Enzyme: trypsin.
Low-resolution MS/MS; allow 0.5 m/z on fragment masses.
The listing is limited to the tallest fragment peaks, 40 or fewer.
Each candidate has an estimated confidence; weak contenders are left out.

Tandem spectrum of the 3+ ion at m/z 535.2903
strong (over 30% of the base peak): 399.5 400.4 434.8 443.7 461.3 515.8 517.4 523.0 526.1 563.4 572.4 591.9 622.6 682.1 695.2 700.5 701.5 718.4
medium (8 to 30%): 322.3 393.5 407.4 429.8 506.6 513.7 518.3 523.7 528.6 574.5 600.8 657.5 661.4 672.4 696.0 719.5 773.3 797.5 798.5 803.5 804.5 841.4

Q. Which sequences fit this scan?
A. ALKDDETLGSLGLSGK - 99%

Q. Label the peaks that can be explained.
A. 461.3 y5, 574.5 y6, 661.4 y7, 718.4 y8, 672.4 b6, 773.3 b7, 443.7 b8++, 515.8 b10++, 572.4 b11++, 600.8 b12++, 657.5 b13++, 407.4 y9-H2O++, 719.5 y8 13C